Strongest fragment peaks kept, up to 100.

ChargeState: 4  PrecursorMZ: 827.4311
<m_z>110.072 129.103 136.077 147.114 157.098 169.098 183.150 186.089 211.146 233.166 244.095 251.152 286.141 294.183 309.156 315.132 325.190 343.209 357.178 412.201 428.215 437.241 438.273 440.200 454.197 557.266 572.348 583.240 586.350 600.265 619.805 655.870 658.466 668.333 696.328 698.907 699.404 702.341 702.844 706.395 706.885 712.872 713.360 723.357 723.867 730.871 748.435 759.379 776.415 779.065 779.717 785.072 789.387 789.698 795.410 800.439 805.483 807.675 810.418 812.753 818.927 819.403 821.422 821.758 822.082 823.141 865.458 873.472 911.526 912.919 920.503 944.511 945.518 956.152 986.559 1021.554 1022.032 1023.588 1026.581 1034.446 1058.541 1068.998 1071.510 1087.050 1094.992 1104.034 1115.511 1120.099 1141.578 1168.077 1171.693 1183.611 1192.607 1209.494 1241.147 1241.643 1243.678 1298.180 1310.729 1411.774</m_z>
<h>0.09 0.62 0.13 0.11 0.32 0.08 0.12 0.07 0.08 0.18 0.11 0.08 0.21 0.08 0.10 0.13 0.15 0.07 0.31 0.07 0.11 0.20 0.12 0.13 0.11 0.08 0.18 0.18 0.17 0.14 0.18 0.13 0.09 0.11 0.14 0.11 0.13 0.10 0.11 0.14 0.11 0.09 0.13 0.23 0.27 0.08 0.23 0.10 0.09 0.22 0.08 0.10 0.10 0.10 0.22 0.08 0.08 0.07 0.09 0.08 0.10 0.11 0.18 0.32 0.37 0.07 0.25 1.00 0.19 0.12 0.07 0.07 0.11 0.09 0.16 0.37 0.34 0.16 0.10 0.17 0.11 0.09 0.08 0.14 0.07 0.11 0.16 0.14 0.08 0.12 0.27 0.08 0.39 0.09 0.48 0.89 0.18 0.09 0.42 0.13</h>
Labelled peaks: 147.114 is y_1 +K | 658.466 is y_6 | 1023.588 is y_9 +SYD | 1243.678 is y_11 +GY | 1411.774 is y_13 +PA | 706.395 is y_13++ | 944.511 is y_17++ | 1021.554 is y_19++ +PG | 1087.050 is y_20++ +M | 1192.607 is y_22++ +PN | 795.410 is y_22+++ | 1241.147 is y_23++ +P | 865.458 is y_24+++ +L | 157.098 is b_2 +GV | 286.141 is b_3 +E | 357.178 is b_4 +A | 600.265 is b_6 +NE | 713.360 is b_7 +I | 1183.611 is y_22-H2O++ | 454.197 is b_5-NH3 | 583.240 is b_6-NH3 | 696.328 is b_7-NH3 | 129.103 is a_2 | 309.156 is int PPN | 315.132 is int EAN | 428.215 is int ANEI | 440.200 is int PPNM | 136.077 is immonium Y | 1241.643 is y_23++ iso1
Potential peptides:
1. GVEANEILPPNMPGYKANPAGYSYDLAKAKK (99%)
Elemental formula: C149H232N38O45S
Theoretical neutral mass: 3305.6754 Da
Error: +6.0 ppm
Share of listed intensity explained: 38%
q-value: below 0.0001
Source protein: Periplasmic oligopeptide-binding protein (DEACI_1014, A0A8S0WWL1)
Protein positions: 359-389
Observed mass: 3305.695 Da
Likely also present: IFGVKDKANVVPAGVIPPTSSSGIK [z=3] - 776.415 is y_8 | 873.472 is y_9 | 986.559 is y_10 | 1171.693 is b_11

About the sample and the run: Taxon: Acididesulfobacillus acetoxydans. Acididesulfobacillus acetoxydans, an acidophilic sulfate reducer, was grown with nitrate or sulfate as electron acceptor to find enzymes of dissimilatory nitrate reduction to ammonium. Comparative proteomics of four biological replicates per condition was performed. The sample: strain: DSM 29876; material: cells; medium: anoxic basal medium with glycerol and yeast extract; time: mid-exponential phase; treatment: sulfate as electron acceptor (20 mM sulfate). Proteins were cut into peptides with trypsin. Instrument: Orbitrap Exploris 480; fragmentation: HCD.